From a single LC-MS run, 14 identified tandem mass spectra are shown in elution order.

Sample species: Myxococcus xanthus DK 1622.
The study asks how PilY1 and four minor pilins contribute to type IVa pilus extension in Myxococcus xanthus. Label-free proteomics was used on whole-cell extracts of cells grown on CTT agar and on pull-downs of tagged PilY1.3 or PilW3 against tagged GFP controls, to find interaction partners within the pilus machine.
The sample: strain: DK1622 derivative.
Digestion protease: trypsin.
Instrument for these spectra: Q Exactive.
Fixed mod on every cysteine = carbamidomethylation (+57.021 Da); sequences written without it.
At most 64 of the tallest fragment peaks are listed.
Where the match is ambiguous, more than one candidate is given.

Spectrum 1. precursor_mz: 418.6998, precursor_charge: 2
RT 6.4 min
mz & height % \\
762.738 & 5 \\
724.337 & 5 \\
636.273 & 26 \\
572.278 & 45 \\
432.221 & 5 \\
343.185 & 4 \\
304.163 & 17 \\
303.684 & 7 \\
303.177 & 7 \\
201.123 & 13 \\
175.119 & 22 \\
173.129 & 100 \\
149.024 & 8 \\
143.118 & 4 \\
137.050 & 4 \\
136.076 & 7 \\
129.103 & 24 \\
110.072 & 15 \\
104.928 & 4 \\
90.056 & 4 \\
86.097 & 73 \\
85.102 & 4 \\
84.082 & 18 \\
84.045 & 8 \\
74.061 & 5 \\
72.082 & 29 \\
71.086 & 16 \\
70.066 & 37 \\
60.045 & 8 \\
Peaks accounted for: 175.119: y1 | 303.177: y3 | 432.221: y4 | 636.273: y6 | 201.123: b2 | 572.278: y6-CH4SO | 60.045: a1 | 173.129: a2 | 84.045: imm(E-H2O) | 86.097: imm(L/I)
Peptide: SLGM[+15.9949]EAGR (confident)

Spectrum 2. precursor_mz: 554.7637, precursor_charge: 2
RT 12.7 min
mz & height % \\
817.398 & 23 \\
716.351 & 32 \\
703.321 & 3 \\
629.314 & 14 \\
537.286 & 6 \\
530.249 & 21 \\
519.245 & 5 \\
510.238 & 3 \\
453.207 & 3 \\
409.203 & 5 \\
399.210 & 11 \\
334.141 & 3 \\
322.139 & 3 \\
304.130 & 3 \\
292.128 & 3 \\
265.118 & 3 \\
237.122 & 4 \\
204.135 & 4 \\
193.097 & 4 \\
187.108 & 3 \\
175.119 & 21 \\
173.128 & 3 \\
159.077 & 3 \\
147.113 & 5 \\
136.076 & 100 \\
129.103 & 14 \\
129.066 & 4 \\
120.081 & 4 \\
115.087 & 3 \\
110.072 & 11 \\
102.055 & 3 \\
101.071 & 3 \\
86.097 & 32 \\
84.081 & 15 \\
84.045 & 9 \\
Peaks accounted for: 175.119: y1 | 399.210: y3 | 530.249: y4 | 629.314: y5 | 716.351: y6 | 817.398: y7 | 409.203: y7^2+ | 519.245: y9^2+ | 129.066: b2 | 292.128: b3 | 510.238: y9-H2O^2+ | 101.071: a2 | 187.108: internal-SV | 237.122: internal-YT-CO | 265.118: internal-YT | 304.130: internal-GYT-H2O | 322.139: internal-GYT | 110.072: imm(H) | 136.076: imm(Y)
Peptide: AGYTSVMSHR (confident)

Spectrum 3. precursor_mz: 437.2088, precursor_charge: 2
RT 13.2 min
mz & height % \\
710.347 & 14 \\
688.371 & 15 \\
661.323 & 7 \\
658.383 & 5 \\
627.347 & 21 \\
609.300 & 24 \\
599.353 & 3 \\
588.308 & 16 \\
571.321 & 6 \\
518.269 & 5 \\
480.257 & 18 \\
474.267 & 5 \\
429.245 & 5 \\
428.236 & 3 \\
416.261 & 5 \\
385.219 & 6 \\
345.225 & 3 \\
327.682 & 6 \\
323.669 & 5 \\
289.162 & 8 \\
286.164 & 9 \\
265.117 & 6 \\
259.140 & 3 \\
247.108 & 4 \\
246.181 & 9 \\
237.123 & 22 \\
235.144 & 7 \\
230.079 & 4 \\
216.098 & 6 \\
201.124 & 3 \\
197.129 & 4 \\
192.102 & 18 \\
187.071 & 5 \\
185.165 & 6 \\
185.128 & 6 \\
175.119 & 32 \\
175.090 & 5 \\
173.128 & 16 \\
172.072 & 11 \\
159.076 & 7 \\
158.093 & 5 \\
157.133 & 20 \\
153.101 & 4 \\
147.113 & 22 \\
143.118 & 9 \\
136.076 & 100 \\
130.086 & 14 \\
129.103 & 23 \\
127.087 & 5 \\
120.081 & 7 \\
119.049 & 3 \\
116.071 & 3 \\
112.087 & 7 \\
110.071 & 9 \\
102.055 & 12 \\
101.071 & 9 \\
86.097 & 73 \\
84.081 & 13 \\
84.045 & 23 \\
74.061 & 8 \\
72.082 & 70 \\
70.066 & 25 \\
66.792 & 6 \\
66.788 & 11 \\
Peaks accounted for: 175.119: y1 | 480.257: y4 | 609.300: y5 | 710.347: y6 | 265.117: b2 | 158.093: y1-NH3 | 259.140: y2-NH3 | 247.108: b2-H2O | 237.123: a2 | 74.061: imm(T) | 84.045: imm(E-H2O) | 102.055: imm(E) | 112.087: imm(R-NH3) | 120.081: imm(F) | 136.076: imm(Y)
Peptide: YTEGFTR (confident)

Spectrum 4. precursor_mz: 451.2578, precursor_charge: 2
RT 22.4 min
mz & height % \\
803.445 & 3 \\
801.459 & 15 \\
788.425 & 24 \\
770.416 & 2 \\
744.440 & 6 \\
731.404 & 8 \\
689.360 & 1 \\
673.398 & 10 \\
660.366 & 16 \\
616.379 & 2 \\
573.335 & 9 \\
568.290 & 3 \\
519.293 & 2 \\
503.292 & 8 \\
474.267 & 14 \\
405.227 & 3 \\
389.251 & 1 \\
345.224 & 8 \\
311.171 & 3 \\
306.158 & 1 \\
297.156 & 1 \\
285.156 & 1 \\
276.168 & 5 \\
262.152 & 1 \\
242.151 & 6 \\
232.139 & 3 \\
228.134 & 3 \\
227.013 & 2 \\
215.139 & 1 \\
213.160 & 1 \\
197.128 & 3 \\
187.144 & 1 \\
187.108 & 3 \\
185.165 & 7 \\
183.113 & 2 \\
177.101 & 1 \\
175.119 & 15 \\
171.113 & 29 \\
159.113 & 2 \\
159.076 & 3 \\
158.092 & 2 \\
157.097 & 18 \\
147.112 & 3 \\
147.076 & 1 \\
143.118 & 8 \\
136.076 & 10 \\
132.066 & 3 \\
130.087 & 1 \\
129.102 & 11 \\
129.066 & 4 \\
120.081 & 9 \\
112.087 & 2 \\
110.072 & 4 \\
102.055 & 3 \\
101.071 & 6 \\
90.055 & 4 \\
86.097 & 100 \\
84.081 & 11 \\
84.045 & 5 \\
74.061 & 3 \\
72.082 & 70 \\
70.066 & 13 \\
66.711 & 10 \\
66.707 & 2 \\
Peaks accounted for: 175.119: y1 | 232.139: y2 | 345.224: y3 | 474.267: y4 | 573.335: y5 | 660.366: y6 | 731.404: y7 | 788.425: y8 | 171.113: b2 | 242.151: b3 | 158.092: y1-NH3 | 770.416: y8-H2O | 311.171: b4-H2O | 143.118: a2 | 101.071: internal-GA-CO | 129.066: internal-GA | 159.076: internal-AS | 159.113: internal-SV-CO | 187.108: internal-SV | 72.082: imm(V) | 84.045: imm(E-H2O) | 86.097: imm(L/I) | 102.055: imm(E) | 112.087: imm(R-NH3)
Peptide: LGASVELGR (confident)
Further peaks fit a co-eluting peptide: VGAGLNITR (2+), giving 157.097: b2 | 228.134: b3 | 276.168: y2 | 285.156: b4 | 389.251: y3 | 503.292: y4 | 616.379: y5 | 673.398: y6 | 744.440: y7 | 801.459: y8

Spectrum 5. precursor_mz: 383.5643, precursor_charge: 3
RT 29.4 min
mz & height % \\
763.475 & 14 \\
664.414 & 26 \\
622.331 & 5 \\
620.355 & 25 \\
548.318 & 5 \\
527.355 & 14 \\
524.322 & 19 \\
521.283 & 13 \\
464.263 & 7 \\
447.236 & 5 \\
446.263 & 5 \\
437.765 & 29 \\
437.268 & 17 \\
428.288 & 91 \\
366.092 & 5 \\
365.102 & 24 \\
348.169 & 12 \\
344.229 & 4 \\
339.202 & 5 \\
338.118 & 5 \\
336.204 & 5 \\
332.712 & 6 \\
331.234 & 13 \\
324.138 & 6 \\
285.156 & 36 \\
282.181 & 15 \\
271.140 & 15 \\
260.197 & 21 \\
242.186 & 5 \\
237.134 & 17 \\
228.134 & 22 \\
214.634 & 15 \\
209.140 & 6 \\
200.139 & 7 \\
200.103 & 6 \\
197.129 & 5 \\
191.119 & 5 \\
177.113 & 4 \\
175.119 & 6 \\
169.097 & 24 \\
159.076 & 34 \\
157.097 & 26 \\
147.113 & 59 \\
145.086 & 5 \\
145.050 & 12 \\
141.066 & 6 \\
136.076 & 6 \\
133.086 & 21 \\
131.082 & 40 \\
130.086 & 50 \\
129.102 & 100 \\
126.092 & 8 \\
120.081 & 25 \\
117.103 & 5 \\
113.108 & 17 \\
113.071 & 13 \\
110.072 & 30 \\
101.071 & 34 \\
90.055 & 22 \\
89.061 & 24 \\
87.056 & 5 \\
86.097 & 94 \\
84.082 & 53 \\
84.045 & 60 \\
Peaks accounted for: 147.113: y1 | 260.197: y2 | 331.234: y3 | 428.288: y4 | 527.355: y5 | 664.414: y6 | 332.712: y6^2+ | 524.322: y10^2+ | 159.076: b2 | 622.331: b6 | 129.102: y1-H2O | 130.086: y1-NH3 | 242.186: y2-H2O | 437.765: y8-NH3^2+ | 141.066: b2-H2O | 131.082: a2 | 157.097: internal-GV | 169.097: internal-PA | 197.129: internal-VP | 200.139: internal-VQ-CO | 209.140: internal-VH-CO | 228.134: internal-VQ | 237.134: internal-VH | 282.181: internal-PAL | 285.156: internal-GVQ | 336.204: internal-VHV | 464.263: internal-VQVH | 84.045: imm(Q-NH3) | 84.082: imm(K-NH3) | 86.097: imm(L/I) | 101.071: imm(Q) | 110.072: imm(H)
Peptide: TGVQVHVPALK (confident)

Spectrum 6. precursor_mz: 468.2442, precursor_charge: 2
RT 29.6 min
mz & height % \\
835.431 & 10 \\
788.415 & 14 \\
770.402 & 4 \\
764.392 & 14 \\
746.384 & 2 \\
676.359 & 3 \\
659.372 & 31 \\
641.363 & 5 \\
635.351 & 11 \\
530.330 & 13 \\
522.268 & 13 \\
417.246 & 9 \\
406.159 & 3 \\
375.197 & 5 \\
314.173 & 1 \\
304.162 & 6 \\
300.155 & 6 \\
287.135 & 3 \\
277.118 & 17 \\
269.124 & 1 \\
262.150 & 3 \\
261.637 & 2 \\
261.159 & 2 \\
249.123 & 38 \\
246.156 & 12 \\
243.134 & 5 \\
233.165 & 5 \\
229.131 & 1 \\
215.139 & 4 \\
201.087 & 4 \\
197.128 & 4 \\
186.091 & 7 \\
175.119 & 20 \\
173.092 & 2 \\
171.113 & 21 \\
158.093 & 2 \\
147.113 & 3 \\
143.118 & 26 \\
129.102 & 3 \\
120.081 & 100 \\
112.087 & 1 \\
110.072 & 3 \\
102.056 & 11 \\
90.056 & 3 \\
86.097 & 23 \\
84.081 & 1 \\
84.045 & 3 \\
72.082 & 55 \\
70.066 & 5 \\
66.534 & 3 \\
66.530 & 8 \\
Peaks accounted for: 175.119: y1 | 304.162: y2 | 417.246: y3 | 530.330: y4 | 659.372: y5 | 788.415: y6 | 277.118: b2 | 406.159: b3 | 158.093: y1-NH3 | 287.135: y2-NH3 | 641.363: y5-H2O | 770.402: y6-H2O | 249.123: a2 | 215.139: internal-EL-CO | 243.134: internal-EL | 84.045: imm(E-H2O) | 86.097: imm(L/I) | 102.056: imm(E) | 112.087: imm(R-NH3) | 120.081: imm(F)
Peptide: FEELLER (confident)
Further peaks fit a co-eluting peptide: VAELFEAR (2+), giving 171.113: b2 | 246.156: y2 | 300.155: b3 | 375.197: y3 | 522.268: y4 | 635.351: y5 | 764.392: y6 | 835.431: y7

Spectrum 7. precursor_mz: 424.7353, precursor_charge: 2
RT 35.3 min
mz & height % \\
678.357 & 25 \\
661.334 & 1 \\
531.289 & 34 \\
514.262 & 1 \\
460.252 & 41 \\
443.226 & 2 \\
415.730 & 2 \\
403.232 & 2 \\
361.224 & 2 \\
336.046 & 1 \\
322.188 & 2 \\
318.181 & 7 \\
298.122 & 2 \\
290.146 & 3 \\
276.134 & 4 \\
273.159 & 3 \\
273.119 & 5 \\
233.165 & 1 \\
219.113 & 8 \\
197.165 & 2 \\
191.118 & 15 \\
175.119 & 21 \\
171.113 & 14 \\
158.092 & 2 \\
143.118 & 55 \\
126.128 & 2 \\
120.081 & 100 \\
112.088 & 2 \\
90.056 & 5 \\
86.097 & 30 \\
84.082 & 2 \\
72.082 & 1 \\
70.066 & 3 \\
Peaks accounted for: 175.119: y1 | 290.146: y2 | 403.232: y3 | 460.252: y4 | 531.289: y5 | 678.357: y6 | 171.113: b2 | 318.181: b3 | 158.092: y1-NH3 | 273.119: y2-NH3 | 443.226: y4-NH3 | 514.262: y5-NH3 | 661.334: y6-NH3 | 143.118: a2 | 415.730: precursor-H2O^2+ | 191.118: internal-FA-CO | 219.113: internal-FA | 276.134: internal-FAG | 86.097: imm(L/I) | 112.088: imm(R-NH3) | 120.081: imm(F)
Peptide: GLFAGIDR (confident)

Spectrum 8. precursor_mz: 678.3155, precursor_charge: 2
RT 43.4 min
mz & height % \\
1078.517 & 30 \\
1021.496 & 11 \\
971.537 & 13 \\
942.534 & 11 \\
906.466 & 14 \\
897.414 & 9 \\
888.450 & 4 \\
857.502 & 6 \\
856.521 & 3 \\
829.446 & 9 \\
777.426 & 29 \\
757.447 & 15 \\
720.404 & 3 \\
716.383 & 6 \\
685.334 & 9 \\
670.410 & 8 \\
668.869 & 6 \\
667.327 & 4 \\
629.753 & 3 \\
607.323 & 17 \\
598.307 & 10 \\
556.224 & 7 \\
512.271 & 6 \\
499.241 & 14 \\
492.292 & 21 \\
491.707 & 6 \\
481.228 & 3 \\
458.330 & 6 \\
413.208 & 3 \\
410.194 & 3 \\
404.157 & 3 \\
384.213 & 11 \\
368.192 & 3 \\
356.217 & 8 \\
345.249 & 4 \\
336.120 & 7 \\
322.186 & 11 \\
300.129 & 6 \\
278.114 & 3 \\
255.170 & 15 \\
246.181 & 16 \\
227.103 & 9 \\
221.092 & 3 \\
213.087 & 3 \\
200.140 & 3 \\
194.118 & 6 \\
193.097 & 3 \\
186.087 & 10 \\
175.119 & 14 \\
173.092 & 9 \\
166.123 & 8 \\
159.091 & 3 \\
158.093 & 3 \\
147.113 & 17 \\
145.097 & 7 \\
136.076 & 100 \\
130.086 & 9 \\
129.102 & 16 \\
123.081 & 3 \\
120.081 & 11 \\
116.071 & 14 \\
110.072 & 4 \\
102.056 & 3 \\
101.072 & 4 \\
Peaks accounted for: 175.119: y1 | 322.186: y2 | 492.292: y4 | 607.323: y5 | 720.404: y6 | 777.426: y7 | 906.466: y8 | 1021.496: y9 | 1078.517: y10 | 278.114: b3 | 158.093: y1-NH3 | 888.450: y8-H2O | 193.097: internal-GY-CO | 221.092: internal-GY | 336.120: internal-YGD | 102.056: imm(E) | 120.081: imm(F) | 136.076: imm(Y)
Peptide: GGYGDEGIDGIFR (confident)

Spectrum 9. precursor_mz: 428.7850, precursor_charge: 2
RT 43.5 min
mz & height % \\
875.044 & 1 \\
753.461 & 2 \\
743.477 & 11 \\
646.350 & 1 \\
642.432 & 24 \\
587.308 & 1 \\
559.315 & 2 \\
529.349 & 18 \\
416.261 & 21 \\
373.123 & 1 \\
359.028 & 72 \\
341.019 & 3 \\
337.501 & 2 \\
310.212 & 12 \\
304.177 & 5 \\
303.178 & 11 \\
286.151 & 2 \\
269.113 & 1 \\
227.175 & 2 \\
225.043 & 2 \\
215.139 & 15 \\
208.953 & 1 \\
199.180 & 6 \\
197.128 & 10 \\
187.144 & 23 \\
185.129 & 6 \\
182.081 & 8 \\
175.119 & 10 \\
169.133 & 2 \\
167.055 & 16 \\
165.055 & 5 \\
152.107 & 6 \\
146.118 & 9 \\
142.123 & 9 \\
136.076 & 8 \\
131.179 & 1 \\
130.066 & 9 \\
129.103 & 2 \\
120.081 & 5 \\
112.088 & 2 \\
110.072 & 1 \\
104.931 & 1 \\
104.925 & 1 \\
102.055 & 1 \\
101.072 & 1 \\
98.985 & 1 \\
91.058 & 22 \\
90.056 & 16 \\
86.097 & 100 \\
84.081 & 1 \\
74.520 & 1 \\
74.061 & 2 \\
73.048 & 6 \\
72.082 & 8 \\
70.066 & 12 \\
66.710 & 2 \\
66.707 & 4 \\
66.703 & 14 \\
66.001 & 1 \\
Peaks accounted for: 175.119: y1 | 303.178: y3 | 416.261: y4 | 529.349: y5 | 642.432: y6 | 743.477: y7 | 215.139: b2 | 286.151: y3-NH3 | 197.128: b2-H2O | 310.212: b3-H2O | 187.144: a2 | 199.180: internal-LL-CO | 227.175: internal-LL | 74.061: imm(T) | 86.097: imm(L/I) | 112.088: imm(R-NH3)
Peptide: LTLLLGAR (confident)

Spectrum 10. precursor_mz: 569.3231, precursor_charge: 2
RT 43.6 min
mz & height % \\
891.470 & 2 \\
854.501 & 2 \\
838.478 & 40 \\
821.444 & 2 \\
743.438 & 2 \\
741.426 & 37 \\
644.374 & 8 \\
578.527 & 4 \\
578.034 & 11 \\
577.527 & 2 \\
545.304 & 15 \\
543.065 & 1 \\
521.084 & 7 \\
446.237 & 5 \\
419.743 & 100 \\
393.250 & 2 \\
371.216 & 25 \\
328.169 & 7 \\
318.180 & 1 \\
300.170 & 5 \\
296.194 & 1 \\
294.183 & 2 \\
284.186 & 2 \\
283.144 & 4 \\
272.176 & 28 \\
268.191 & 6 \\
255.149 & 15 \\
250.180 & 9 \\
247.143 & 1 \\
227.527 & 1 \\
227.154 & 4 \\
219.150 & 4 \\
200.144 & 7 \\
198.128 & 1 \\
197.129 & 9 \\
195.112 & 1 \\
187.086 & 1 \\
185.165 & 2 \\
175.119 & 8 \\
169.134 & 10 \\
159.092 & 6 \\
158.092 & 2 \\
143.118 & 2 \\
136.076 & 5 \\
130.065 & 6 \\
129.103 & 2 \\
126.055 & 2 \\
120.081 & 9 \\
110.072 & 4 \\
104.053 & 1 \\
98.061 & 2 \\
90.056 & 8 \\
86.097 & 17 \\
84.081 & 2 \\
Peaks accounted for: 175.119: y1 | 446.237: y4 | 545.304: y5 | 644.374: y6 | 741.426: y7 | 371.216: y7^2+ | 838.478: y8 | 419.743: y8^2+ | 300.170: b2 | 158.092: y1-NH3 | 272.176: a2 | 169.134: internal-PV-CO | 195.112: internal-PP | 197.129: internal-PV | 294.183: internal-PPV | 393.250: internal-PPVV | 86.097: imm(L/I) | 159.092: imm(W)
Peptide: WLPPVVAAER (confident)

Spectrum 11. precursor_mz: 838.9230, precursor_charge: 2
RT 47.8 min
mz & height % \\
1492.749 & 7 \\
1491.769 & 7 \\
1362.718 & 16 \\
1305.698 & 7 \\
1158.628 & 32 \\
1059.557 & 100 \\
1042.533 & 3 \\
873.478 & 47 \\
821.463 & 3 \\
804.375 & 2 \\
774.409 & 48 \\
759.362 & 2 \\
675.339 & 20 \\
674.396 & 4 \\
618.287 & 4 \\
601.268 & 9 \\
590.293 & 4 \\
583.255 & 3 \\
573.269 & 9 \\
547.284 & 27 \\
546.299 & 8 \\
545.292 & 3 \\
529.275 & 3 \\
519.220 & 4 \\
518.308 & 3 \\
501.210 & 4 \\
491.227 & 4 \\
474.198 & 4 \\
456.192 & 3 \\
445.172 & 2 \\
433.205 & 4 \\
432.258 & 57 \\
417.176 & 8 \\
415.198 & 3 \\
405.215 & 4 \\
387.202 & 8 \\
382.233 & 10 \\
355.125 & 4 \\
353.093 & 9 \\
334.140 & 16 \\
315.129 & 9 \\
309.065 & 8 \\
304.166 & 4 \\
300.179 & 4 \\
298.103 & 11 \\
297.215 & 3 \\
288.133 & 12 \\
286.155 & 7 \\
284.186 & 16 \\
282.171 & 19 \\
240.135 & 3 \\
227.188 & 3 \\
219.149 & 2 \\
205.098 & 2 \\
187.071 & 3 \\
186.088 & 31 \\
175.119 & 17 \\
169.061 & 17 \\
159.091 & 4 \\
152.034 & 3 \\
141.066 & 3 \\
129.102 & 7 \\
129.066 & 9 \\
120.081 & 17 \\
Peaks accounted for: 175.119: y1 | 432.258: y4 | 547.284: y5 | 675.339: y6 | 774.409: y7 | 873.478: y8 | 1059.557: y9 | 1158.628: y10 | 1305.698: y11 | 1362.718: y12 | 1491.769: y13 | 186.088: b2 | 315.129: b3 | 519.220: b5 | 618.287: b6 | 804.375: b7 | 529.275: y5-H2O | 1042.533: y9-NH3 | 169.061: b2-NH3 | 298.103: b3-NH3 | 355.125: b4-NH3 | 501.210: b5-H2O | 601.268: b6-NH3 | 491.227: a5 | 590.293: a6 | 187.071: internal-EG | 205.098: internal-GF | 286.155: internal-VW | 304.166: internal-GFV | 334.140: internal-EGF | 120.081: imm(F) | 159.091: imm(W)
Peptide: GQEGFVWVVQDGTVR (confident)

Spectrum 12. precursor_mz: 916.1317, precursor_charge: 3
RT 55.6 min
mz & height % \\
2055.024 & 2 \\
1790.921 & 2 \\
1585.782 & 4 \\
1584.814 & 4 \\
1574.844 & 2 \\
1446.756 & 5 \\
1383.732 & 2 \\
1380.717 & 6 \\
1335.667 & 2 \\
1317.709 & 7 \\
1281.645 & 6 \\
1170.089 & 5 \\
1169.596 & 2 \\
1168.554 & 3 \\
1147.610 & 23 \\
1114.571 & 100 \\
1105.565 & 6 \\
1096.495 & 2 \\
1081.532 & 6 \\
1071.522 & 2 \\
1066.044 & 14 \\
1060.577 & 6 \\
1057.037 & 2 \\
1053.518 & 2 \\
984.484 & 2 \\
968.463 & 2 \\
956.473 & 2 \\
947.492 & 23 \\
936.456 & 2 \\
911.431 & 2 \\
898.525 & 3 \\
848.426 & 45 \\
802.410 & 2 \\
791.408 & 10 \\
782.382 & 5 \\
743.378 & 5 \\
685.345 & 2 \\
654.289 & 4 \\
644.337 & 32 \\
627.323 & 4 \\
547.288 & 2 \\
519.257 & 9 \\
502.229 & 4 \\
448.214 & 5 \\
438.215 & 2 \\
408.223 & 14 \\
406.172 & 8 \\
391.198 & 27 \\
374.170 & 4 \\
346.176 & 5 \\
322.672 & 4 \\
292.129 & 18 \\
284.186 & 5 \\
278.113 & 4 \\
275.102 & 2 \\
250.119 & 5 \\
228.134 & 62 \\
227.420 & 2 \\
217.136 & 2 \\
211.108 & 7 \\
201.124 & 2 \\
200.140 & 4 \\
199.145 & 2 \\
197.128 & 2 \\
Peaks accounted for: 448.214: y4 | 547.288: y5 | 644.337: y6 | 322.672: y6^2+ | 791.408: y7 | 848.426: y8 | 947.492: y9 | 1060.577: y10 | 1147.610: y11 | 1317.709: y13 | 1446.756: y14 | 1574.844: y15 | 1790.921: y17 | 1066.044: y20^2+ | 1114.571: y21^2+ | 228.134: b2 | 391.198: b3 | 519.257: b4 | 1057.037: y20-H2O^2+ | 1105.565: y21-H2O^2+ | 1169.596: y22-H2O^2+ | 1170.089: y22-NH3^2+ | 211.108: b2-NH3 | 374.170: b3-NH3 | 502.229: b4-NH3 | 200.140: a2 | 197.128: internal-PV | 201.124: internal-IS | 250.119: internal-NY-CO | 278.113: internal-NY | 292.129: internal-YQ | 406.172: internal-NYQ | 438.215: internal-PPGW | 654.289: internal-PPGWSE
Peptide: LNYQPPGWSEKEGISLVGFPVSADR (confident)

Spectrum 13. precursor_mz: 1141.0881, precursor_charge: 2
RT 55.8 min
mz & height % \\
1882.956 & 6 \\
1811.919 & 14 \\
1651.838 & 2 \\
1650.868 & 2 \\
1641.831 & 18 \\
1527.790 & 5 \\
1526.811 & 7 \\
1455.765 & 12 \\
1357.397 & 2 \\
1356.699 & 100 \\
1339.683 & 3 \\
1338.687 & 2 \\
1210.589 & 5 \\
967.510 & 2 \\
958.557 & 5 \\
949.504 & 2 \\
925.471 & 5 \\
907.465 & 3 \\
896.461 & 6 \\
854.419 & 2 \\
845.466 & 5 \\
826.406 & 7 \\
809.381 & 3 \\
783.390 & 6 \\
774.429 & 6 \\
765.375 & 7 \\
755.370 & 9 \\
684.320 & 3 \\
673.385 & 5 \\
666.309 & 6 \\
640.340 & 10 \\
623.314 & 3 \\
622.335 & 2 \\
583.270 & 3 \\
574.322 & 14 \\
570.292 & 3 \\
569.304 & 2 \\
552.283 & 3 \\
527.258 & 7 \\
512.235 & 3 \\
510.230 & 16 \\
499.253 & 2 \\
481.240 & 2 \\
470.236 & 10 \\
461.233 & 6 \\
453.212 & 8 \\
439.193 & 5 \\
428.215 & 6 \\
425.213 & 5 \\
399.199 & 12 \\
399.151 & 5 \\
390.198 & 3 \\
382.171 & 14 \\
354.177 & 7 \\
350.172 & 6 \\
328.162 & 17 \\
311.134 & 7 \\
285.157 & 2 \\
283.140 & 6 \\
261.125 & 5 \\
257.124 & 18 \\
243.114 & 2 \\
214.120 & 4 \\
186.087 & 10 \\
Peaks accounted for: 390.198: y3 | 461.233: y4 | 574.322: y5 | 673.385: y6 | 774.429: y7 | 845.466: y8 | 958.557: y9 | 1356.699: y13 | 1455.765: y14 | 1526.811: y15 | 1641.831: y16 | 1811.919: y18 | 1882.956: y19 | 186.087: b2 | 257.124: b3 | 328.162: b4 | 399.199: b5 | 470.236: b6 | 527.258: b7 | 640.340: b8 | 755.370: b9 | 826.406: b10 | 925.471: b11 | 1338.687: y13-H2O | 1339.683: y13-NH3 | 311.134: b4-NH3 | 382.171: b5-NH3 | 453.212: b6-NH3 | 510.230: b7-NH3 | 622.335: b8-H2O | 623.314: b8-NH3 | 809.381: b10-NH3 | 907.465: b11-H2O | 214.120: internal-AAA | 285.157: internal-AAAA | 399.151: internal-PGED | 428.215: internal-LAQD | 512.235: internal-PGEDL | 583.270: internal-PGEDLA
Peptide: NAAAAAGIDAVPGEDLATVLAQDK (confident)

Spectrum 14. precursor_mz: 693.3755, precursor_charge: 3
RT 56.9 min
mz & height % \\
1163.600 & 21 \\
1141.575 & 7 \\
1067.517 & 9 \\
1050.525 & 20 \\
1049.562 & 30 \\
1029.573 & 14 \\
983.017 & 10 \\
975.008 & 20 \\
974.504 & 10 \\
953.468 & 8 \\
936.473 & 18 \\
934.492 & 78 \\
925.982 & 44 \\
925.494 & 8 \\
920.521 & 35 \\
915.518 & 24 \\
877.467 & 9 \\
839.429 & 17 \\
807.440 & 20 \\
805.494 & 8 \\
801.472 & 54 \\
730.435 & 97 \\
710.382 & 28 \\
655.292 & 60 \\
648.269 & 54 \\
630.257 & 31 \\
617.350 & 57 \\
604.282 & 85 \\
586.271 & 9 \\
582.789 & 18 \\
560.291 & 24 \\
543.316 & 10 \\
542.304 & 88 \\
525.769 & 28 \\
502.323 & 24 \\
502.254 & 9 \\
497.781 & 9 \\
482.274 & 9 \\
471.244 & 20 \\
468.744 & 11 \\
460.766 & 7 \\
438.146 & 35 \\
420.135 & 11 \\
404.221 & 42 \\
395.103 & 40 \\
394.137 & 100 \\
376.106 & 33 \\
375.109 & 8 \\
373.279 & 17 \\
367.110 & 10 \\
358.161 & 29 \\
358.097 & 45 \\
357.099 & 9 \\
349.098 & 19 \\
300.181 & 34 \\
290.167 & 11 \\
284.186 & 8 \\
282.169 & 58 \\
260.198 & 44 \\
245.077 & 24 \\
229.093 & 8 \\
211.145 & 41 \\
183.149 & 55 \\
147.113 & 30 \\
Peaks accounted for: 147.113: y1 | 260.198: y2 | 373.279: y3 | 502.323: y4 | 617.350: y5 | 730.435: y6 | 801.472: y7 | 915.518: y8 | 934.492: y16^2+ | 983.017: y17^2+ | 211.145: b2 | 805.494: b7 | 920.521: b8 | 460.766: b8^2+ | 1049.562: b9 | 1163.600: b10 | 1141.575: y10-NH3 | 925.494: y16-H2O^2+ | 925.982: y16-NH3^2+ | 974.504: y17-NH3^2+ | 183.149: a2 | 358.161: internal-IDE | 471.244: internal-LDEL | 482.274: internal-PRLD | 710.382: internal-PRLDID | 975.008: y17-NH3^2+ 13C
Peptide: LPPRLDIDENNALDELLK (confident)